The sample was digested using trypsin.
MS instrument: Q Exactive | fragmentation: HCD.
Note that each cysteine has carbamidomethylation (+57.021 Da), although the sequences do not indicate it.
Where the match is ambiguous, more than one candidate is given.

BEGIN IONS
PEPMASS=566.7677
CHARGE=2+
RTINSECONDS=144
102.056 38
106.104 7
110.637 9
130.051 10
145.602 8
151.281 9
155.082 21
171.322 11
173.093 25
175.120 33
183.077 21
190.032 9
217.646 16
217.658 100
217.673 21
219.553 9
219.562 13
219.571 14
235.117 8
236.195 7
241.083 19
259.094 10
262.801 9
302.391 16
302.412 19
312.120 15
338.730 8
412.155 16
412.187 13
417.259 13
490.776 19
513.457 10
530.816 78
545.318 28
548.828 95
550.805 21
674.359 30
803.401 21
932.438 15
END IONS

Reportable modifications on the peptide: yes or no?
Yes, namely a diglycine remnant of ubiquitin on K7.

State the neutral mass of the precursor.
Using (m/z − 1.00728) × 2, the mass is 1131.521 Da.

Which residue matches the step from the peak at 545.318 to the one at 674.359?
The residue matching the gap of 129.041 is glutamate (E), residue mass 129.043.

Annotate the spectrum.
- a1, 102.056
- y1, 175.120
- y4, 674.359
- y3, 545.318
- a2, 173.093
- b2-H2O, 183.077
- y5, 803.401
- b3-H2O, 312.120
- y6, 932.438
- y2, 417.259

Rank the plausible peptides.
1) EAEEEQK[GG]R	0.99

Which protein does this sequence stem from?
E3 ubiquitin-protein ligase RNF216 (RNF216, Q9NWF9), residues 750 to 757.

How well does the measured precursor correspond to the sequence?
Theoretical m/z 566.7651; mass error +4.6 ppm.